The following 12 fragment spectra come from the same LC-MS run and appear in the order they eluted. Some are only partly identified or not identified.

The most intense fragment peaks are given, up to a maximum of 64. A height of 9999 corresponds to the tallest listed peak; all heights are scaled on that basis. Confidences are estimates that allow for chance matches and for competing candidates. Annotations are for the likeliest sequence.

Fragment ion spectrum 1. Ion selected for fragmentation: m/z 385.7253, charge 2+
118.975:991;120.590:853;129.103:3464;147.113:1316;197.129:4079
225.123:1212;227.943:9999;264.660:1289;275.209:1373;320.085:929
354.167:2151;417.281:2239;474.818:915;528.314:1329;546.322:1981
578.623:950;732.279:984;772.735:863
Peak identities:
mz,ion
147.113,y1
275.209,y2
417.281,y4
546.322,y5
225.123,b2
354.167,b3
129.103,y1-18
528.314,y5-18
264.660,y5-18(2+)
197.129,a2
Proposed sequence: [Gln->pyro-Glu]-QLEAAKK 0.80 or another sequence or form 0.20
Neutral mass: 769.436 Da

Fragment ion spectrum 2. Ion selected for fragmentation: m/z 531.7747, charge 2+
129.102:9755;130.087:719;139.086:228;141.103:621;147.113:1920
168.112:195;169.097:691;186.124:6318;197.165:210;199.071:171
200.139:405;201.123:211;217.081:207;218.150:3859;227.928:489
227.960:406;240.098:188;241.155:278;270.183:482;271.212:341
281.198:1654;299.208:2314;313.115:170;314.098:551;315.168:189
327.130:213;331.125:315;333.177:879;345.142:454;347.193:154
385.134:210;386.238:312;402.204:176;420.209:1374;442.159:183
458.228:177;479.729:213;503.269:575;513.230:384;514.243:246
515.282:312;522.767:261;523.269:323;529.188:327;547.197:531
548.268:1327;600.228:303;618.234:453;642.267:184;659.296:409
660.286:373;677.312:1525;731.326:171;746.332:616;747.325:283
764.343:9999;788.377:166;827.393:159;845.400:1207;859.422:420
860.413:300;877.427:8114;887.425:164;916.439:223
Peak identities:
mz,ion
147.113,y1
677.312,y5
764.343,y6
877.427,y7
503.269,y8(2+)
186.124,b2
299.208,b3
386.238,b4
916.439,b8
129.102,y1-18
130.087,y1-17
659.296,y5-18
660.286,y5-17
746.332,y6-18
747.325,y6-17
859.422,y7-18
860.413,y7-17
168.112,b2-18
169.097,b2-17
281.198,b3-18
271.212,a3
522.767,precursor-18(2+)
523.269,precursor-17(2+)
201.123,IS internal
Proposed sequence: GKISMHDFK 0.85 or another sequence or form 0.15
Modified residues: none | Chemical formula: C47H75N13O13S | Calculated mass: 1061.5328 Da | Error: +1.9 ppm | Bond coverage: 5 of 8 | Protein's organism: Heterocephalus glaber | Neutral mass: 1061.535 Da

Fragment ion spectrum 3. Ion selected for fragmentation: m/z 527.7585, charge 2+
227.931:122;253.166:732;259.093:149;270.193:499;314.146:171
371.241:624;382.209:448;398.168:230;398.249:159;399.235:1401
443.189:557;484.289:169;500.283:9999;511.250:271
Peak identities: no ion series assigned
Proposed sequence: unidentified
Neutral mass: 1053.502 Da

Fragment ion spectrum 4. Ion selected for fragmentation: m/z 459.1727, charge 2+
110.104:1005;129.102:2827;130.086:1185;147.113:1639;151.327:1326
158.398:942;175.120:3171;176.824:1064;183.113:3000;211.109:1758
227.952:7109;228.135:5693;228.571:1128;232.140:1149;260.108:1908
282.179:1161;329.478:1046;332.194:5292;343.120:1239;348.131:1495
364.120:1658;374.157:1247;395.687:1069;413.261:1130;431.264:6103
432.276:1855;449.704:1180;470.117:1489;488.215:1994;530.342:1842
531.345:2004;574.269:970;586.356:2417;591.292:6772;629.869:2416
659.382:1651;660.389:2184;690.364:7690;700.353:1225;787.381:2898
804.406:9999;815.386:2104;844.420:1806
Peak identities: no ion series assigned
Proposed sequence: no reliable match
Neutral mass: 916.331 Da
Part of the spectrum fits: INVC[Carbamidomethyl]VGQK/2 at m/z 459.25, with y1 147.113, b2 228.135, y3 332.194, y4 431.264, y5 591.292, y6 690.364, y7 804.406

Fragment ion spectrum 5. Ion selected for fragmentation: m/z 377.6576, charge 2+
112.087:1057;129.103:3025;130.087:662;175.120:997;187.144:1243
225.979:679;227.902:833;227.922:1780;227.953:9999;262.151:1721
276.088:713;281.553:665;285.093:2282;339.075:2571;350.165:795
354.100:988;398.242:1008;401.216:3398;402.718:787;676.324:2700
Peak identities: no ion series assigned
Proposed sequence: no reliable match
Neutral mass: 753.301 Da

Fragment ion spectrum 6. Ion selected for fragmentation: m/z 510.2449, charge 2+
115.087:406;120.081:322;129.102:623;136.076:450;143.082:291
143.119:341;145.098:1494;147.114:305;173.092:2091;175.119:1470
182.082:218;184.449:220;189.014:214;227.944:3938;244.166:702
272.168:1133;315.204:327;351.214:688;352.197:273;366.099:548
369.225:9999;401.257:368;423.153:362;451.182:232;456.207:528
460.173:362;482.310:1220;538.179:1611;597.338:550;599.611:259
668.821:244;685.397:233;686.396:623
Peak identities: no ion series assigned
Proposed sequence: no confident match
Neutral mass: 1018.475 Da

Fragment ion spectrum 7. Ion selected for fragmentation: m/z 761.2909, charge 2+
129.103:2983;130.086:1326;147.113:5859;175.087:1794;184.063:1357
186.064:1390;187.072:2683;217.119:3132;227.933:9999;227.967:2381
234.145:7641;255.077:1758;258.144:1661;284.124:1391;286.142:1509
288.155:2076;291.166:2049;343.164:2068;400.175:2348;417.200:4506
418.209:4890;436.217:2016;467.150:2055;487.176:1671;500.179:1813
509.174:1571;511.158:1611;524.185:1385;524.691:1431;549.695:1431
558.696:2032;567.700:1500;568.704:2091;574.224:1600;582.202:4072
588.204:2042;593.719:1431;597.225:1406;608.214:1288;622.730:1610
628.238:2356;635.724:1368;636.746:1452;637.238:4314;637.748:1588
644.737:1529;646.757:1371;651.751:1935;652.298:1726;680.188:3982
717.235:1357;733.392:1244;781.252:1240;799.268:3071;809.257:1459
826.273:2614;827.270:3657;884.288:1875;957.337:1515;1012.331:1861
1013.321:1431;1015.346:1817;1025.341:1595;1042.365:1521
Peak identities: no ion series assigned
Proposed sequence: none found
Neutral mass: 1520.567 Da

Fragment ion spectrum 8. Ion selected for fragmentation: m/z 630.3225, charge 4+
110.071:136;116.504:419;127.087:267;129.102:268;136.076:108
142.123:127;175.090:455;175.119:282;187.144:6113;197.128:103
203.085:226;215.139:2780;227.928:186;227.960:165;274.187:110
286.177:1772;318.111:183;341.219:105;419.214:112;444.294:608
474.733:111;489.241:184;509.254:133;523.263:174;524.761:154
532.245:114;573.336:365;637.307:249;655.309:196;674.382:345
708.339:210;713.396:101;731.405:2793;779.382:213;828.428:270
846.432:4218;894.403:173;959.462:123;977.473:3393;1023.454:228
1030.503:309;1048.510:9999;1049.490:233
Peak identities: no ion series assigned
Proposed sequence: no confident match
Neutral mass: 2517.261 Da

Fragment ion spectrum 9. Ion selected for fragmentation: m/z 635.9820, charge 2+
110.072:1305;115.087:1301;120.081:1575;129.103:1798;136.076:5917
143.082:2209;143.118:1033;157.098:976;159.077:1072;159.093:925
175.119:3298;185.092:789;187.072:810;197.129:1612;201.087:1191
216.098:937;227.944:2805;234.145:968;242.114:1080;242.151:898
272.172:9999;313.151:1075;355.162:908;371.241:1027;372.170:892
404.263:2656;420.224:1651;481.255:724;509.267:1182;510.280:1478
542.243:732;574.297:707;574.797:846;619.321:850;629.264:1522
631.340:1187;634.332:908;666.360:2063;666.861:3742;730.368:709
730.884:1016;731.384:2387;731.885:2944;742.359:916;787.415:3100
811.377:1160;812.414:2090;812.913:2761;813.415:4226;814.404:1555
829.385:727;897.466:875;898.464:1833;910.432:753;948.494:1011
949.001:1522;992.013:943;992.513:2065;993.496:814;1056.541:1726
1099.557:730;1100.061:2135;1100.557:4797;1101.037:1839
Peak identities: no ion series assigned
Proposed sequence: unidentified
Neutral mass: 1269.949 Da

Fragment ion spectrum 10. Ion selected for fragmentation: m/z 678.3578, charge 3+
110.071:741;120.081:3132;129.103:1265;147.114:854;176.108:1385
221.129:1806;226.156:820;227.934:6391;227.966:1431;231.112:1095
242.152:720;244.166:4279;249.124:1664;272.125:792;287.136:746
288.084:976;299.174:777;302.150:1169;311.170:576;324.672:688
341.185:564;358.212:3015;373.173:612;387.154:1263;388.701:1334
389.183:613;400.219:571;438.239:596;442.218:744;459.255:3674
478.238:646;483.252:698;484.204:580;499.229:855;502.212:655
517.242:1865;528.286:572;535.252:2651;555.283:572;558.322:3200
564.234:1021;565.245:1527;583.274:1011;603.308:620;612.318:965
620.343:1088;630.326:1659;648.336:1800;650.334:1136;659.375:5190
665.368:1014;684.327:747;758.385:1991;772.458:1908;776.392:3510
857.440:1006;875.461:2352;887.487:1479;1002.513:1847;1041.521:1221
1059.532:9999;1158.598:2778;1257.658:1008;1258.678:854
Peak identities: no ion series assigned
Proposed sequence: unidentified
Neutral mass: 2032.052 Da

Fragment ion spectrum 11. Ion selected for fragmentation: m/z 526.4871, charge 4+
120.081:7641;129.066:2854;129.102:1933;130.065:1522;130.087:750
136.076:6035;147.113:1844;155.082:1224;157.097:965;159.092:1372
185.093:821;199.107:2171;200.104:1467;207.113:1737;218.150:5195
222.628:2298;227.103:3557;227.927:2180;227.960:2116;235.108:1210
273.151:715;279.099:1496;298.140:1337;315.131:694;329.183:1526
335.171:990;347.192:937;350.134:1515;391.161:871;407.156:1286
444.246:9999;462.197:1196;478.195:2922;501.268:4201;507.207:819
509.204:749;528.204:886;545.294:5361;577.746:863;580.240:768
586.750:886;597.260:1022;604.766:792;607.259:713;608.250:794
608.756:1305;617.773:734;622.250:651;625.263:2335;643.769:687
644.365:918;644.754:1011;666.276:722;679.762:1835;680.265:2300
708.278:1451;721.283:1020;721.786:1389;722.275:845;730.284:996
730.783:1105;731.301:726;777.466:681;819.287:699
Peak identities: no ion series assigned
Proposed sequence: unassigned
Neutral mass: 2101.919 Da

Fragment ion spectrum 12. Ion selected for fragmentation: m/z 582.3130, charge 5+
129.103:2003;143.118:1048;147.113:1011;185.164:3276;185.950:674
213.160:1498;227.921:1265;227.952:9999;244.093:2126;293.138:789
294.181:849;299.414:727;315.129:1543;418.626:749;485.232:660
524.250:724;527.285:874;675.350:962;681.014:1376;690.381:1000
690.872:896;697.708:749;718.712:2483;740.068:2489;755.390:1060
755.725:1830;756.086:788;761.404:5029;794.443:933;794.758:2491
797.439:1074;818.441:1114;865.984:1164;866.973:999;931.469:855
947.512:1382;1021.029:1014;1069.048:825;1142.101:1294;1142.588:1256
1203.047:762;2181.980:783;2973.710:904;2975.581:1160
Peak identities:
mz,ion
147.113,y1
294.181,y2
690.381,y11(2+)
797.439,y13(2+)
865.984,y14(2+)
947.512,y15(2+)
1021.029,y16(2+)
681.014,y16(3+)
718.712,y17(3+)
761.404,y19(3+)
213.160,b2
527.285,b5
129.103,y1-18
1069.048,y17-17(2+)
185.164,a2
315.129,NEA internal
Proposed sequence: VLNEAVGALM[Oxidation]YHTITLTREDLEKFK 0.90
Modified residues: oxidation on M10 | Chemical formula: C130H211N33O40S | Calculated mass: 2906.5212 Da | Error: +2.6 ppm | Bond coverage: 11 of 24 | Neutral mass: 2906.529 Da

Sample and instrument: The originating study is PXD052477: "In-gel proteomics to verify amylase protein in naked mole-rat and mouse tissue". Species in the dataset: Mus musculus and Heterocephalus glaber. The enzyme used for digestion was trypsin. Instrument used: Orbitrap Exploris 480. Fragmentation used: HCD.